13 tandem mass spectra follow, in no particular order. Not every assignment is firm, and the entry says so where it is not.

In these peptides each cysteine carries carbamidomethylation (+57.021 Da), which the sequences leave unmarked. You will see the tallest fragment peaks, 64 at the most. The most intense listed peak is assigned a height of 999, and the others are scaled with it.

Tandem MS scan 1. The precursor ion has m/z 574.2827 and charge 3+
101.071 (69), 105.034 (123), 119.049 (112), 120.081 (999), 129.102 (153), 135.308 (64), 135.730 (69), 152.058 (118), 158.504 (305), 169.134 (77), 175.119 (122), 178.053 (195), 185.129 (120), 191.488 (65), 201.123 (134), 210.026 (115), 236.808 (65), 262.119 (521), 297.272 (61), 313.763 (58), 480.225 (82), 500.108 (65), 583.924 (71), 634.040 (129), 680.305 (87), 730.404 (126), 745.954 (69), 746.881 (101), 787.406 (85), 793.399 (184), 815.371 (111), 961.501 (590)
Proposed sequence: VLDVGCGGGILAESM(ox)AR - 90%
Molecular formula: C70H121N21O25S2 | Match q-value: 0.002 | Protein: Ubiquinone biosynthesis O-methyltransferase (ubiG, Q8XE29) | Residues: 60-76 | Observed mass: 1719.826 Da
Assigned peaks: 175.119 (y1), 480.225 (y4), 680.305 (y6), 815.371 (b9)

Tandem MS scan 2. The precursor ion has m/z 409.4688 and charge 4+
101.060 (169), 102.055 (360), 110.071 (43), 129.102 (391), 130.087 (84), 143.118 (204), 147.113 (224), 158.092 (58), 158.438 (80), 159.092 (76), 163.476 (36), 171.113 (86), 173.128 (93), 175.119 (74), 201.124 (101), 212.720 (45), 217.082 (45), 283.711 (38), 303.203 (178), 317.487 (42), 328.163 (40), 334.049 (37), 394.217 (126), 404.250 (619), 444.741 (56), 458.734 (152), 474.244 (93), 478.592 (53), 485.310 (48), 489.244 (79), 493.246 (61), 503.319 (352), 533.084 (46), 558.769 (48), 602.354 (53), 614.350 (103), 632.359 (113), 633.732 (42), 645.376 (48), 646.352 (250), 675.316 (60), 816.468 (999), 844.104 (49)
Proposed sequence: RGM(ox)LKGQESEVTGVK - 99%
Molecular formula: C67H119N21O24S | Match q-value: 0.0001 | Protein: Elongation factor G (fusA, P0A6N0) | Residues: 639-653 | Observed mass: 1633.846 Da
Assigned peaks: 102.055 (E immonium), 129.102 (y1-H2O), 130.087 (y1-NH3), 147.113 (y1), 303.203 (y3), 394.217 (b7++), 404.250 (y4), 458.734 (b8++), 474.244 (b4), 485.310 (y5-H2O), 493.246 (b9-H2O++), 503.319 (y5), 614.350 (y6-H2O), 632.359 (y6)

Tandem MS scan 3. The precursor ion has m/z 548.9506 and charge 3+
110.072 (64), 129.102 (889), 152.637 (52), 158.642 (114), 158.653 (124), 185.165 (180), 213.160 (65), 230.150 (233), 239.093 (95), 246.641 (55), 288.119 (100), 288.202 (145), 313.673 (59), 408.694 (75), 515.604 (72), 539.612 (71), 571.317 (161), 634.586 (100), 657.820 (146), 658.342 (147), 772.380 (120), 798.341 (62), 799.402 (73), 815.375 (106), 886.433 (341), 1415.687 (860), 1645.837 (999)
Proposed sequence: TKTGELSIHCTELR - 90%
Molecular formula: C68H117N21O24S | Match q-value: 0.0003 | Protein: Lysine--tRNA ligase (lysS, Q8XD57) | Residues: 131-144 | Observed mass: 1643.830 Da
Assigned peaks: 110.072 (H immonium), 230.150 (b2), 288.119 (internal-TGE), 288.202 (y2), 657.820 (y11++), 772.380 (y13++), 798.341 (y6-NH3), 815.375 (y6), 1415.687 (y12)

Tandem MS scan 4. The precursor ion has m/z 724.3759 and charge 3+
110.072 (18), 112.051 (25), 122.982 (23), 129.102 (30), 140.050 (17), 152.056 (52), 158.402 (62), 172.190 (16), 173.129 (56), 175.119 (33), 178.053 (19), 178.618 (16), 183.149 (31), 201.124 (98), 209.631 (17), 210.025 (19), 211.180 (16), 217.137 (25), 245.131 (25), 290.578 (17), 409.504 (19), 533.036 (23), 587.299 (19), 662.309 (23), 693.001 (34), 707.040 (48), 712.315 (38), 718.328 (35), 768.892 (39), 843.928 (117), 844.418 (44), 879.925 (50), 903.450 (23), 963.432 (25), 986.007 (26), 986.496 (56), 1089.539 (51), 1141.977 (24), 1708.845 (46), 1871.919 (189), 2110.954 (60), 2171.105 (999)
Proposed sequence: TVVYTAEIDDRFGAGKVSSR - 90%
Molecular formula: C94H151N27O32 | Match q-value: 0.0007 | Protein: Thymidine kinase (tdk, P0A3L9) | Residues: 33-52 | Observed mass: 2170.106 Da
Assigned peaks: 173.129 (a2), 175.119 (y1), 201.124 (b2), 768.892 (y14++), 903.450 (b17-NH3++), 986.007 (y18++), 1708.845 (y16), 1871.919 (y17), 2171.105 (parent)

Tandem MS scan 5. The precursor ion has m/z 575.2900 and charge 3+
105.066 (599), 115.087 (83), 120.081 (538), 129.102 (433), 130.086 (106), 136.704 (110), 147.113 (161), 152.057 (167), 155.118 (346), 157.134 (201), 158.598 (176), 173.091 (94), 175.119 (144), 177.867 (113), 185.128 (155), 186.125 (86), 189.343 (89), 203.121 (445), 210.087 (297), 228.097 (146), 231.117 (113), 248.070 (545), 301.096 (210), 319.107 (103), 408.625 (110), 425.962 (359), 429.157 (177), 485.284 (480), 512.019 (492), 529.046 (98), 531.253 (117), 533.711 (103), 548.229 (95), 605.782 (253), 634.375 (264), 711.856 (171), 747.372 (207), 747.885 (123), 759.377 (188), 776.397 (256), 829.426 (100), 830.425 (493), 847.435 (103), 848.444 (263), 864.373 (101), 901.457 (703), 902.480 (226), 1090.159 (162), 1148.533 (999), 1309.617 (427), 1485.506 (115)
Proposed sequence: VMALVGENGAGKSTMMK - 90%
Molecular formula: C71H126N20O23S3 | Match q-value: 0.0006 | Protein: Ribose import ATP-binding protein RbsA 1 (rbsA1, Q8XAW7) | Residues: 32-48 | Observed mass: 1722.848 Da
Assigned peaks: 129.102 (y1-H2O), 130.086 (y1-NH3), 147.113 (y1), 203.121 (a2), 231.117 (b2), 605.782 (y12++), 711.856 (y14++), 747.372 (y15++), 1309.617 (y13)

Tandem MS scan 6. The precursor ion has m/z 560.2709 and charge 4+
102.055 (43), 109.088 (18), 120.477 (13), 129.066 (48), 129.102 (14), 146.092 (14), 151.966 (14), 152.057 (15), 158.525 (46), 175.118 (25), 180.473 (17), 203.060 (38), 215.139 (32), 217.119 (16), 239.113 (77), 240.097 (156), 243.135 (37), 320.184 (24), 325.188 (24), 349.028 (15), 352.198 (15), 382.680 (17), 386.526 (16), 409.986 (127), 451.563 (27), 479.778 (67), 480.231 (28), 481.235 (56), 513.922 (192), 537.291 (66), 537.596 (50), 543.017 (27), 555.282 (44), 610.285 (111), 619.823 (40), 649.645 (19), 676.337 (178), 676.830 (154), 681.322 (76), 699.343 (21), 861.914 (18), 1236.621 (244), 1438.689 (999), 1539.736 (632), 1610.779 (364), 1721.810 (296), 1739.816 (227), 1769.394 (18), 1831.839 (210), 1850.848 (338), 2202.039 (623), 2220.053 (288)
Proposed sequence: QQIEEATSDYDREKLQER - 99%
Molecular formula: C92H148N28O37 | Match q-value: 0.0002 | Protein: Chaperonin GroEL (groEL, P0A6F7) | Residues: 351-368 | Observed mass: 2237.054 Da
Assigned peaks: 102.055 (E immonium), 175.118 (y1), 215.139 (internal-IE-CO), 239.113 (b2-H2O), 240.097 (b2-NH3), 243.135 (internal-IE), 320.184 (y7+++), 352.198 (b3-H2O), 479.778 (y7++), 480.231 (y11+++), 481.235 (b4-H2O), 513.922 (y12+++), 537.291 (y8++), 537.596 (y13+++), 610.285 (b5-H2O), 676.337 (y10++), 681.322 (b6-H2O), 699.343 (b6), 861.914 (y14-NH3++), 1236.621 (y9), 1438.689 (y11), 1539.736 (y12), 1610.779 (y13), 1721.810 (y14-H2O), 1739.816 (y14), 1850.848 (y15-H2O)

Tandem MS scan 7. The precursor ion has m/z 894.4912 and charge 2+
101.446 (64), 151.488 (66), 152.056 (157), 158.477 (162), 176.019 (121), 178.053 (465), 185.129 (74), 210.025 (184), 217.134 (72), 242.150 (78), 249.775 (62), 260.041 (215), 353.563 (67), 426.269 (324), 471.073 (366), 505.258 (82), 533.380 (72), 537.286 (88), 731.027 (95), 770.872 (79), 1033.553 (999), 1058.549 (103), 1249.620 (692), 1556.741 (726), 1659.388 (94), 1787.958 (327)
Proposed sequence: ALLQISEPGLSAAPHQR - 90%
Molecular formula: C78H130N24O24 | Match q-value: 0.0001 | Protein: Chaperone protein HscA (hscA, P0A6Z2) | Residues: 2-18 | Observed mass: 1786.968 Da
Assigned peaks: 185.129 (b2), 426.269 (b4), 537.286 (y4), 1033.553 (y10), 1249.620 (y12), 1787.958 (parent)

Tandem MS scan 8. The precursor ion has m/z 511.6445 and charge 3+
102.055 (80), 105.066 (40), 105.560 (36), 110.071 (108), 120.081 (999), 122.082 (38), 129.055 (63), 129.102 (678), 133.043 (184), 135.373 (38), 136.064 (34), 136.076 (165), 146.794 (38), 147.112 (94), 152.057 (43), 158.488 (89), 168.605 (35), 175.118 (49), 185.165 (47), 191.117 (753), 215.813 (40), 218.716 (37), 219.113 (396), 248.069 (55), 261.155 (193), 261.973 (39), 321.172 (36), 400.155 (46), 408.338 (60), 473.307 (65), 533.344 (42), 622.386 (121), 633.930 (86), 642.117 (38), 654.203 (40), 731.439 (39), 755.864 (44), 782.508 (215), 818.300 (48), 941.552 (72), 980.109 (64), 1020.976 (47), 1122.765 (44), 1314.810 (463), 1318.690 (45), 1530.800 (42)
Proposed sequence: AFAYGLKPIVVINK - 99%
Molecular formula: C75H121N17O17 | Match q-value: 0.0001 | Protein: Large ribosomal subunit assembly factor BipA (bipA, P0A3B3) | Residues: 116-129 | Observed mass: 1531.912 Da
Assigned peaks: 120.081 (F immonium), 129.102 (y1-H2O), 136.076 (Y immonium), 147.112 (y1), 191.117 (a2), 219.113 (b2), 261.155 (y2), 473.307 (y4), 622.386 (y11++), 731.439 (y13++), 782.508 (y7), 1314.810 (y12)

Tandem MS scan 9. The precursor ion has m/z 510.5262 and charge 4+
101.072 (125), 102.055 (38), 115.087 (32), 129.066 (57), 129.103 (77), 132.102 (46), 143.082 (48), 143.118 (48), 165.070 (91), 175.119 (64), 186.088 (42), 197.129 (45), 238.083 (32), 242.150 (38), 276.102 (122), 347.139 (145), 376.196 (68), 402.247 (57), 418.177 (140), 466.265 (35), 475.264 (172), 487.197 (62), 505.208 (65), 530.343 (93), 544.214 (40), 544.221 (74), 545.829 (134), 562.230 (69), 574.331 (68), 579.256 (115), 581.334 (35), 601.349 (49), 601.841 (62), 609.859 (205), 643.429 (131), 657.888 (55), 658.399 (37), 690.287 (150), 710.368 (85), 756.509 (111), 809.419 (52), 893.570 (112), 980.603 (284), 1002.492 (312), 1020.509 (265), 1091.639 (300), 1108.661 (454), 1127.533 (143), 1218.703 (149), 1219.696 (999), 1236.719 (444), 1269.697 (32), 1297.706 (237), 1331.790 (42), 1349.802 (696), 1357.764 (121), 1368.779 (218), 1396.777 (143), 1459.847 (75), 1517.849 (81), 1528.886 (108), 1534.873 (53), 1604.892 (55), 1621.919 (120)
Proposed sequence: M(ox)QAASGQLQQSHLLKQVR - 99%
Molecular formula: C85H147N29O27S | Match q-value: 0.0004 | Protein: Large ribosomal subunit protein uL29 (rpmC, P0A7M8) | Residues: 30-47 | Observed mass: 2038.076 Da
Assigned peaks: 101.072 (Q immonium), 115.087 (internal-AA-CO), 143.082 (internal-AA), 175.119 (y1), 186.088 (internal-GQ), 242.150 (internal-QL), 276.102 (b2), 347.139 (b3), 402.247 (y3), 418.177 (b4), 487.197 (b5-H2O), 505.208 (b5), 530.343 (y4), 544.221 (b6-H2O), 545.829 (y9-H2O++), 562.230 (b6), 609.859 (y10-H2O++), 643.429 (y5), 690.287 (b7), 756.509 (y6), 893.570 (y7), 980.603 (y8), 1091.639 (y9-NH3), 1108.661 (y9), 1218.703 (y10-H2O), 1219.696 (y10-NH3), 1236.719 (y10), 1331.790 (y11-H2O), 1349.802 (y11), 1459.847 (y12-H2O), 1517.849 (y13-NH3), 1534.873 (y13), 1604.892 (y14-NH3), 1621.919 (y14)

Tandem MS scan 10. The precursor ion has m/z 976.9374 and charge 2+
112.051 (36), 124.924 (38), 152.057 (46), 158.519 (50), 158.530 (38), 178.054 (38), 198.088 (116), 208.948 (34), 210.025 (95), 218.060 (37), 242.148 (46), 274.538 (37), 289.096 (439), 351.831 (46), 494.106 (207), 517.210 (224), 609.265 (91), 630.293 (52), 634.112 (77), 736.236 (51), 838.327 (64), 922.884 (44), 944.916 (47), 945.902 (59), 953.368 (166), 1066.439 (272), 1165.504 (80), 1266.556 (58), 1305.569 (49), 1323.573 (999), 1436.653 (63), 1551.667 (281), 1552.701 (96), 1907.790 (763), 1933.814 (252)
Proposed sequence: GCAIDIGTVIDNDNCTSK - 99%
Molecular formula: C77H129N23O32S2 | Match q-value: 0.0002 | Protein: UPF0381 protein YiiS (yiiS, P32162) | Residues: 12-29 | Observed mass: 1951.860 Da
Assigned peaks: 218.060 (b2), 289.096 (b3), 517.210 (b5), 609.265 (y5), 630.293 (b6), 838.327 (y7), 953.368 (y8), 1066.439 (y9), 1165.504 (y10), 1266.556 (y11), 1305.569 (y12-H2O), 1323.573 (y12), 1436.653 (y13), 1551.667 (y14)

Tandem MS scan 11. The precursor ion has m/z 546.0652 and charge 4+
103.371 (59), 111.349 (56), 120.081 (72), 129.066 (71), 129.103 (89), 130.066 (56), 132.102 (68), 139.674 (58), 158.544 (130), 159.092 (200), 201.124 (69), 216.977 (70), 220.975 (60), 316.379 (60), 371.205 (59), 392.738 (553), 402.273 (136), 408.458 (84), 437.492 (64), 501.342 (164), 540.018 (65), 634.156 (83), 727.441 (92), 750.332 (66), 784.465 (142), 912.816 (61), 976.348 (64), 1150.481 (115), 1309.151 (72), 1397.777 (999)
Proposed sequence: TRVSLGLKQLGEDPWVAIAK - 60%
Observed mass: 2180.232 Da
Assigned peaks: 129.103 (y1-H2O), 159.092 (W immonium), 201.124 (y2-NH3), 392.738 (y7++), 402.273 (y4), 501.342 (y5), 727.441 (b7), 784.465 (y7), 1397.777 (b13)

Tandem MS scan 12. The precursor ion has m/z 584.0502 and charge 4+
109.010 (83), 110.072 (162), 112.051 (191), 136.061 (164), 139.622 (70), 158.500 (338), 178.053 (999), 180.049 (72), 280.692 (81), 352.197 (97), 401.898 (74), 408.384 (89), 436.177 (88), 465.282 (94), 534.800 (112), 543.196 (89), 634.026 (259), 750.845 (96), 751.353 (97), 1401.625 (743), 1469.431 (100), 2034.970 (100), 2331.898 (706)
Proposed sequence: ITHIPTGIVTQCQNDRSQHK - 60%
Observed mass: 2332.172 Da
Assigned peaks: 110.072 (H immonium), 352.197 (b3), 465.282 (b4), 750.845 (y12++), 751.353 (y12++ isotope), 1401.625 (y11)

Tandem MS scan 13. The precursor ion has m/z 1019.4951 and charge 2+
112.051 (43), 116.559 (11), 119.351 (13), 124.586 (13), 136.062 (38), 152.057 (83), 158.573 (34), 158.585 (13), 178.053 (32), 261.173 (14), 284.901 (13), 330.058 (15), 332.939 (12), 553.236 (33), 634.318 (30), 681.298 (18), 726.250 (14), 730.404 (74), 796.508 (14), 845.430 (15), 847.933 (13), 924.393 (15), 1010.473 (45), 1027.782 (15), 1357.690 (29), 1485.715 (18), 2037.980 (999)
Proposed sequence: SEQHAQGADAVVDLNNELK - 90%
Molecular formula: C84H136N26O33 | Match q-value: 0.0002 | Protein: Lysine--tRNA ligase (lysS, Q8XD57) | Residues: 2-20 | Observed mass: 2036.976 Da
Assigned peaks: 553.236 (b5), 681.298 (b6), 730.404 (y6), 845.430 (y7), 924.393 (b9), 1010.473 (parent-H2O++), 1357.690 (y13), 2037.980 (parent)

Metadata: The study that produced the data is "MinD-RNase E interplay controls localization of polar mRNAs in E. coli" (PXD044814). The biological material was derived from Escherichia coli. The proteins had been digested by trypsin. The mass spectrometer was Q Exactive Plus. The software merged each recognised isotope cluster into one peak at charge 1.